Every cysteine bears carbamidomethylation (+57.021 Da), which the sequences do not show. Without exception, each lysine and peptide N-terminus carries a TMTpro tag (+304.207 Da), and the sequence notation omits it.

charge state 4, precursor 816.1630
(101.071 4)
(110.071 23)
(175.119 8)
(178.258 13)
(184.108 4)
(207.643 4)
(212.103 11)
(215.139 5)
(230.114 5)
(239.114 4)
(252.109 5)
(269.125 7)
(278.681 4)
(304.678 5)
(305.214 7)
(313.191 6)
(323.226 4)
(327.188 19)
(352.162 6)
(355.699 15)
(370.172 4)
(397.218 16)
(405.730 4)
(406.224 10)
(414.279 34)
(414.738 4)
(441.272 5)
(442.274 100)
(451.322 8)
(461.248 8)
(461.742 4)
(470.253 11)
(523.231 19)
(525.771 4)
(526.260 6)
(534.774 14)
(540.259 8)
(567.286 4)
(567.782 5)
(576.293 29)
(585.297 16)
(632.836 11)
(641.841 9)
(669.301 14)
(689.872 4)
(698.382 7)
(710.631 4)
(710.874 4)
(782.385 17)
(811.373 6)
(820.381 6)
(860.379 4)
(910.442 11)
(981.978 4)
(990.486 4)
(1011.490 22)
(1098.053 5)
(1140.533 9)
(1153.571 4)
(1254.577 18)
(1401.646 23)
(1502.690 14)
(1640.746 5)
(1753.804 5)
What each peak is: 175.12 [y1 +R], 540.26 [y3 +W[Dioxidation]F], 669.30 [y4 +E], 782.39 [y5 +I], 910.44 [y6 +Q], 1011.49 [y7 +T], 1140.53 [y8 +E], 1254.58 [y9 +N], 1401.65 [y10 +F], 1502.69 [y11 +T], 820.38 [y12²⁺ +H], 1753.80 [y13 +N], 990.49 [y15²⁺ +LL], 442.27 [b1 +H], 327.19 [b3²⁺ +PN], 355.70 [b4²⁺ +G], 406.22 [b5²⁺ +T], 470.25 [b6²⁺ +Q], 534.77 [b7²⁺ +E], 585.30 [b8²⁺ +T], 641.84 [b9²⁺ +I], 698.38 [b10²⁺ +L], 523.23 [y3-NH3], 811.37 [y12-H2O²⁺], 981.98 [y15-NH3²⁺], 397.22 [b5-H2O²⁺], 461.25 [b6-H2O²⁺], 461.74 [b6-NH3²⁺], 525.77 [b7-H2O²⁺], 526.26 [b7-NH3²⁺], 576.29 [b8-H2O²⁺], 632.84 [b9-H2O²⁺], 689.87 [b10-NH3²⁺], 414.28 [a1], 184.11 [int. PN-CO], 212.10 [int. PN], 215.14 [int. TI], 230.11 [int. TQ], 239.11 [int. HT], 252.11 [int. NH], 269.13 [int. PNG], 370.17 [int. PNGT], 101.07 [imm Q], 110.07 [imm H], 305.21 [tag ion]
Match: HPNGTQETILLNHTFNETQIEW[Dioxidation]FR
Chance of being right: 0.90
Molecular formula: C139[13C]7H218N38[15N]2O45 | Explained intensity: 86% | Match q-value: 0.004 | Protein: Aconitate hydratase, mitochondrial (Aco2, Q99KI0) | Position in protein: 744-767 | Taxon: Mus musculus | Measured neutral mass: 3260.623 Da

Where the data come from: The sample was taken from Mus musculus. The sample: material: heart. The enzyme used for digestion was trypsin. Measured on Orbitrap Fusion Lumos (HCD).